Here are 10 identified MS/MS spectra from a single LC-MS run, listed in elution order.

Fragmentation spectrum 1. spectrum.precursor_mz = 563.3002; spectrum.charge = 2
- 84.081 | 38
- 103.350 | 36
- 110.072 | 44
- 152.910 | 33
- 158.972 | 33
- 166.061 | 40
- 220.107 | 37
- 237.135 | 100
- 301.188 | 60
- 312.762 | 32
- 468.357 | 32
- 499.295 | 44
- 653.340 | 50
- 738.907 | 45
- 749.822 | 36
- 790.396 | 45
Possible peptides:
- VHVHTNHPGK (0.90)
Identified fragments:
237.135  b2
301.188  y3
653.340  y6
790.396  y7
110.072  imm(H)
84.081  imm(K-17)

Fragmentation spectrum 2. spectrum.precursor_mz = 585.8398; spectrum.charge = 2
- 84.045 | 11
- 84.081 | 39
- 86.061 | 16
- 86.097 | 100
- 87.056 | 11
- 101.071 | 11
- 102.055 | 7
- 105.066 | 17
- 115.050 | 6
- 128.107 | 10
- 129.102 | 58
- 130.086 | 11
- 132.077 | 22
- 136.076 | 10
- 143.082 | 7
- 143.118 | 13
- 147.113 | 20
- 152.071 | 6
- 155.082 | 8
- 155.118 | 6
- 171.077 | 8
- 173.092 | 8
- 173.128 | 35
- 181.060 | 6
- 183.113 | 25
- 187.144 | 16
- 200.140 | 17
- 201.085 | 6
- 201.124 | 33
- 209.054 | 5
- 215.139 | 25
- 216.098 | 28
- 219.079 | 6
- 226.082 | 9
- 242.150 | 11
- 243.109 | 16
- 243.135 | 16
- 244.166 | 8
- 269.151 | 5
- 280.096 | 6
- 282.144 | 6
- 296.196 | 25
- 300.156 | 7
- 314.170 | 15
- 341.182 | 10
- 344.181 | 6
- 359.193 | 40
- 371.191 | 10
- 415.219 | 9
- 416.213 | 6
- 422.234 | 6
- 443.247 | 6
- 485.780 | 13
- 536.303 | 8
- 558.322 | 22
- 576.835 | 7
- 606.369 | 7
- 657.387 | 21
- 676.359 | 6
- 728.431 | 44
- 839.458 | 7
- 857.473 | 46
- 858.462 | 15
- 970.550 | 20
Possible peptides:
- VTLEAVAKPDK (0.99)
Identified fragments:
86.097  imm(L/I)
129.102  y1-18
857.473  y8
728.431  y7
359.193  y3
84.081  imm(K-17)
173.128  a2
201.124  b2
183.113  b2-18
296.196  b3-18
215.139  int(TL)
558.322  y5
657.387  y6
970.550  y9
147.113  y1
200.140  int(AK)
243.135  int(LE)
187.144  int(TL-28)
314.170  int(LEA)
485.780  y9^2
130.086  y1-17
242.150  int(AVA)
84.045  imm(E-18)
341.182  y3-18
371.191  int(EAVA)
415.219  int(TLEA)
536.303  y10^2
173.092  int(EA-28)
839.458  y8-18
300.156  int(EAV)
102.055  imm(E)
576.835  parent-18^2
282.144  int(EAV-18)
344.181  int(TLE)
201.085  int(EA)
443.247  b4

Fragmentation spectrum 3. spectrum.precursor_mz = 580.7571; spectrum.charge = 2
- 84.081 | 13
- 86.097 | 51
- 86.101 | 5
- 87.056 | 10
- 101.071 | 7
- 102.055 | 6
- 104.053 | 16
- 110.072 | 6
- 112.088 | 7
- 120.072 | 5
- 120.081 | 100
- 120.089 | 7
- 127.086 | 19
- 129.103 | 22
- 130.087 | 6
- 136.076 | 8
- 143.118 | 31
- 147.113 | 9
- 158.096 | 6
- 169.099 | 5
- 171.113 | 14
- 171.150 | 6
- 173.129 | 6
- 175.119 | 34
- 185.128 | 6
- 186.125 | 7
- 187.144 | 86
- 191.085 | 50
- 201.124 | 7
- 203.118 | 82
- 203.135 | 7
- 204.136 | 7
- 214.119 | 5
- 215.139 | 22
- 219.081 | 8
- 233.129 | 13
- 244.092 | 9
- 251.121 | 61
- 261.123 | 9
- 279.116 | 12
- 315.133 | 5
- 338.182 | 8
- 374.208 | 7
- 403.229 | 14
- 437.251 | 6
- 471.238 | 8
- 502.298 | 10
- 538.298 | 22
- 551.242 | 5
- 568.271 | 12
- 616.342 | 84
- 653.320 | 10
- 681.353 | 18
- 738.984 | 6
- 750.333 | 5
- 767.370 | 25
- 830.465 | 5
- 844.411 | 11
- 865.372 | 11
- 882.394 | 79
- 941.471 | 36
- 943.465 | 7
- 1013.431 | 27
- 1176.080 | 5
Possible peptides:
- FMDNDTVYR (0.99)
Identified fragments:
120.081  imm(F)
882.394  y7
251.121  a2
175.119  y1
1013.431  y8
767.370  y6
538.298  y4
104.053  imm(M)
279.116  b2
865.372  y7-17
87.056  imm(N)
653.320  y5
136.076  imm(Y)
338.182  y2
112.088  imm(R-17)
437.251  y3

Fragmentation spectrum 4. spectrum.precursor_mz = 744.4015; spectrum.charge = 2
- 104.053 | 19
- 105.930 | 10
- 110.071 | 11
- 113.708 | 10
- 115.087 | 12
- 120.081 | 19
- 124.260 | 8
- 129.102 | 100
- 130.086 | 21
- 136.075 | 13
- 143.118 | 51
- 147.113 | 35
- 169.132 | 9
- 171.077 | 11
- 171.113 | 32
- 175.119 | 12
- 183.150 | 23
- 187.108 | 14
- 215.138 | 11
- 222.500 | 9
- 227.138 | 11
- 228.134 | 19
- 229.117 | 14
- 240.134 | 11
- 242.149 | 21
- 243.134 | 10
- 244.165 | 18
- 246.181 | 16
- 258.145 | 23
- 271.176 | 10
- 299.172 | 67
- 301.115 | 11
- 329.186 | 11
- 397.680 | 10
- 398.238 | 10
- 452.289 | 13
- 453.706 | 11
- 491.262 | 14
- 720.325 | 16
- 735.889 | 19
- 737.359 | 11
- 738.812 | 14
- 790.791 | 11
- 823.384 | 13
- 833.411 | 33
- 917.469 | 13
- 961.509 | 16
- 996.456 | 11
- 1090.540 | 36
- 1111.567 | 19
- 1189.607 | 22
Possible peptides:
- GLQVEKLDNNMVK (0.99)
Identified fragments:
129.102  y1-18
299.172  b3
143.118  a2
1090.540  y9
147.113  y1
833.411  y7
171.113  b2
258.145  int(EK)
1189.607  y10
130.086  y1-17
242.149  int(LQ)
228.134  int(QV)
104.053  imm(M)
735.889  parent-17^2
1111.567  b10
961.509  y8
246.181  y2
720.325  y6
229.117  int(VE)
491.262  y4
240.134  int(EK-18)
398.238  b4
271.176  a3

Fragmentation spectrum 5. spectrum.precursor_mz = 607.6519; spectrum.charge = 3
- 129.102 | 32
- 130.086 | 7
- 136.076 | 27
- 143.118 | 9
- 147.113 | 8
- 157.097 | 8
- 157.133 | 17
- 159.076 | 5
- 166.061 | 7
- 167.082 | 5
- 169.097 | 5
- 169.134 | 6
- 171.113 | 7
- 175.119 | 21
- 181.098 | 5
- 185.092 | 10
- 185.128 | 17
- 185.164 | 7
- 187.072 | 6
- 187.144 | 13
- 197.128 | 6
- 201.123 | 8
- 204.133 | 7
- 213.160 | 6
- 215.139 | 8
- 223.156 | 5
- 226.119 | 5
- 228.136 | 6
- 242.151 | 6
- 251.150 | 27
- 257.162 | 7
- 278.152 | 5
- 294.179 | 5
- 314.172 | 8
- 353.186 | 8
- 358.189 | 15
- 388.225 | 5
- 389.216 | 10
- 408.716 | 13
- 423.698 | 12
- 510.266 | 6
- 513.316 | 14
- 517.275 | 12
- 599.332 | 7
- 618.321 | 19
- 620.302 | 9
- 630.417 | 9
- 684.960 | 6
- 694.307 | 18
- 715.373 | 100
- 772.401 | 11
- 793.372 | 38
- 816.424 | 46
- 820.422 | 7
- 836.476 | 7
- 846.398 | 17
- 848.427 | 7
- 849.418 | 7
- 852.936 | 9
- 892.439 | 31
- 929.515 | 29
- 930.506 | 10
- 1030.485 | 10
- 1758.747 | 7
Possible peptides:
- DKETGYVVITPTQVDR (0.99)
Identified fragments:
715.373  y6
816.424  y7
793.372  b7
892.439  b8
929.515  y8
136.076  imm(Y)
175.119  y1
618.321  y5
694.307  b6
358.189  y6^2
408.716  y7^2
187.144  int(IT-28)
517.275  y4
389.216  y3
215.139  int(IT)
185.164  int(VI-28)
213.160  int(VI)
228.136  int(QV)
197.128  int(IT-18)
226.119  b2-18
159.076  int(TG)

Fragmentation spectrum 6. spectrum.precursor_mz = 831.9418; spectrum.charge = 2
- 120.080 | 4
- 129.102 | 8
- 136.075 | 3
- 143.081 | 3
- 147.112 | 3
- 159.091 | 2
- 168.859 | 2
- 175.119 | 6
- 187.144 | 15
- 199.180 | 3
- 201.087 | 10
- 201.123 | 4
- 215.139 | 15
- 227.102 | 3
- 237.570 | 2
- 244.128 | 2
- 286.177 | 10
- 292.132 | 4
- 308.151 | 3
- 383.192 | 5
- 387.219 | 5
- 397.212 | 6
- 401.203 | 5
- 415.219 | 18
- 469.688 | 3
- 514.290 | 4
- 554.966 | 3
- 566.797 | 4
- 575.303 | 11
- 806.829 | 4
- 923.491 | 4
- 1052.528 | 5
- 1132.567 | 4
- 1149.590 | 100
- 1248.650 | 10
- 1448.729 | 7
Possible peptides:
- TIAEVPENTSYVIAR (0.99)
Identified fragments:
1149.590  y10
415.219  b4
187.144  a2
215.139  b2
575.303  y10^2
286.177  b3
1248.650  y11
201.087  int(AE)
1448.729  y13
175.119  y1
397.212  b4-18
1052.528  y9
923.491  y8
1132.567  y10-17
566.797  y10-17^2
514.290  b5
227.102  int(PE)
136.075  imm(Y)

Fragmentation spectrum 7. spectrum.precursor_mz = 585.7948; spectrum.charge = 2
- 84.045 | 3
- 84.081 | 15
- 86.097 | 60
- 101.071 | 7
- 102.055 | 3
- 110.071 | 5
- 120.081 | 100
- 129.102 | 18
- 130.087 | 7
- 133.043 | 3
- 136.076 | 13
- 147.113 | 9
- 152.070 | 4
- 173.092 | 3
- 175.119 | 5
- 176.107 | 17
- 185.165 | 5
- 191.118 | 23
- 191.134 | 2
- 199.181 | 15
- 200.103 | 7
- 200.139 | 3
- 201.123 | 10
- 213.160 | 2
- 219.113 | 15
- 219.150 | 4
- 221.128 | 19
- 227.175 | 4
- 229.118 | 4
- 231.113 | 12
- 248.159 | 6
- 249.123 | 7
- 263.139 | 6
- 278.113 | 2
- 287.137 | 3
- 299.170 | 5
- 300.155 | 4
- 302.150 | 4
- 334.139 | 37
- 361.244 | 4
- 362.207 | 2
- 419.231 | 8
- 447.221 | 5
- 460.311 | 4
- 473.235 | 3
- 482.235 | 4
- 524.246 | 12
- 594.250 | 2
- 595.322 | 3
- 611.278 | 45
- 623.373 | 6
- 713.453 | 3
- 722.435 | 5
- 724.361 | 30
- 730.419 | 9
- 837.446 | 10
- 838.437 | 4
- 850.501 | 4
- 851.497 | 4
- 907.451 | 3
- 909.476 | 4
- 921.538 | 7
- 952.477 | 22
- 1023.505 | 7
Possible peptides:
- FADLISGYRE (0.99)
Identified fragments:
120.081  imm(F)
86.097  imm(L/I)
611.278  y5
334.139  b3
724.361  y6
191.118  a2
952.477  y8
219.113  b2
199.181  int(LI-28)
136.076  imm(Y)
524.246  y4
837.446  y7
201.123  int(IS)
419.231  y7^2
1023.505  y9
447.221  b4
227.175  int(LI)
229.118  int(DL)
300.155  int(ADL)
287.137  y2-17
84.045  imm(E-18)
102.055  imm(E)
594.250  y5-17
Probable second peptide in the scan: FTAQVYVLTK, charge 2, m/z 585.33; its peaks: y1 147.113, y2 248.159, b2 249.123, y3 361.244, y4 460.311, y5 623.373, y7 850.501, y8 921.538

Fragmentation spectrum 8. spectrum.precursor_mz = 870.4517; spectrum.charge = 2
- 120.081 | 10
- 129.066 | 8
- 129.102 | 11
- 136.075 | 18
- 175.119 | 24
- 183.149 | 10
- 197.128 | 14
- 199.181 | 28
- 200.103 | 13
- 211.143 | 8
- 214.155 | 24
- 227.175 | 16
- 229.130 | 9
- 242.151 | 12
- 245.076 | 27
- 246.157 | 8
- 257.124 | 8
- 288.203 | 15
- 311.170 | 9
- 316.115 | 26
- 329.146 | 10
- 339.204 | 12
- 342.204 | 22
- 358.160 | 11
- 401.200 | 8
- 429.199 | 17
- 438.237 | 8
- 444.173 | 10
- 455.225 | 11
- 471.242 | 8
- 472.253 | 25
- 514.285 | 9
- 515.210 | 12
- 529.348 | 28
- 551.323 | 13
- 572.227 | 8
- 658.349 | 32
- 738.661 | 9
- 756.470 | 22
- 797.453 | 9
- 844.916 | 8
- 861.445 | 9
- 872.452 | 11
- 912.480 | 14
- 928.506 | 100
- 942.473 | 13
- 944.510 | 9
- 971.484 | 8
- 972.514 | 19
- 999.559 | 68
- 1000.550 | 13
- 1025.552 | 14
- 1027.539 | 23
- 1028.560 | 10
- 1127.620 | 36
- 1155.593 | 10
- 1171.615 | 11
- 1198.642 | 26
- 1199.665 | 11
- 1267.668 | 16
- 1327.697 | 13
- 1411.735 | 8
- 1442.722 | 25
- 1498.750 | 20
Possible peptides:
- QISGSGGQLDFVLGAYK (0.99)
Identified fragments:
214.155  a2
1498.750  y15
136.075  imm(Y)
1267.668  y12
912.480  y8
1025.552  y9
551.323  y5
242.151  b2
455.225  b5-18
129.102  y1-18
120.081  imm(F)
311.170  b3-18
861.445  parent-18^2
797.453  y7
1411.735  y14
438.237  y4

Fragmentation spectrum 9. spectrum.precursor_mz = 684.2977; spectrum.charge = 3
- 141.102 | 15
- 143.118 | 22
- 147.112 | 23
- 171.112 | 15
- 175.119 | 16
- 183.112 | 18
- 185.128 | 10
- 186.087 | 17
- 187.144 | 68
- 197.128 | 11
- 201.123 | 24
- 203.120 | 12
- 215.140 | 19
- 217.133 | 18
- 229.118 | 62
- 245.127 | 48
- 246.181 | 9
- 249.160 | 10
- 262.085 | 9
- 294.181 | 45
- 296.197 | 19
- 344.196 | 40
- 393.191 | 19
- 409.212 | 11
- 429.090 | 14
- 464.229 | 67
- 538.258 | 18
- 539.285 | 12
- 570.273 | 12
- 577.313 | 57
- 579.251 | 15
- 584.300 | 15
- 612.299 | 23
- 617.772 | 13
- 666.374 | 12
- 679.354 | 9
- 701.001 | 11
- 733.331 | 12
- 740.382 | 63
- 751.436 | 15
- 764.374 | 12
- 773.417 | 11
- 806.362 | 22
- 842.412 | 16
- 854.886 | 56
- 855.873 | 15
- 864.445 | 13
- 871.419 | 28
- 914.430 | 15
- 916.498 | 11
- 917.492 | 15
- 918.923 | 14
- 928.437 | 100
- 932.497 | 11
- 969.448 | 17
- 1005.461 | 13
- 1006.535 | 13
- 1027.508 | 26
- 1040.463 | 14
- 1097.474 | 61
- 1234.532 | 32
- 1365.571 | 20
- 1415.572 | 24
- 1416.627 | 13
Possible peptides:
- ANFEGEC[Carbamidomethyl]SEVGMYLAMSR (0.99)
Identified fragments:
928.437  y8
464.229  y4
740.382  y6
577.313  y5
245.127  y2-17
871.419  y7
1027.508  y9
393.191  y3
186.087  b2
175.119  y1

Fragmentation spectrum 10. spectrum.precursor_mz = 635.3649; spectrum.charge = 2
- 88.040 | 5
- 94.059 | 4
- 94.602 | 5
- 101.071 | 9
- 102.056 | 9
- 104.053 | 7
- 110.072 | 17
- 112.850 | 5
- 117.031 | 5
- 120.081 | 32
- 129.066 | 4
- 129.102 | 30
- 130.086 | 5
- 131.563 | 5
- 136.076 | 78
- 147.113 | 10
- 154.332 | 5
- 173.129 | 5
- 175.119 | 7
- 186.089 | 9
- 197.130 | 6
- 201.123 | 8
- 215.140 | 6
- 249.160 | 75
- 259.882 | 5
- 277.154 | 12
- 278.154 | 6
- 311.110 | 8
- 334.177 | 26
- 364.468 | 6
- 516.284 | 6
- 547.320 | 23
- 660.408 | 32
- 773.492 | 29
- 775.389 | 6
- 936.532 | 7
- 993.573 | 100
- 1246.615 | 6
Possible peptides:
- YIGYLISLATR (0.99)
Identified fragments:
993.573  y9
136.076  imm(Y)
249.160  a2
660.408  y6
773.492  y7
334.177  b3
547.320  y5
277.154  b2
201.123  int(IS)
175.119  y1
173.129  int(IS-28)

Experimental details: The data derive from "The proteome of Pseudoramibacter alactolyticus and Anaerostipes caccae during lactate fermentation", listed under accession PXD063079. Species in the dataset: Anaerostipes caccae and Pseudoramibacter alactolyticus. Proteomics of the chain-elongating bacteria Pseudoramibacter alactolyticus and Anaerostipes caccae grown on lactate with added acetate. For P. alactolyticus, the effect of leaving out acetate on the soluble proteome was also tested by comparing cultures grown on lactate with and without acetate. Sample conditions: material: cells; time: mid-exponential phase. The protease here was trypsin. The measurements used Q Exactive as the mass spectrometer and HCD for fragmentation.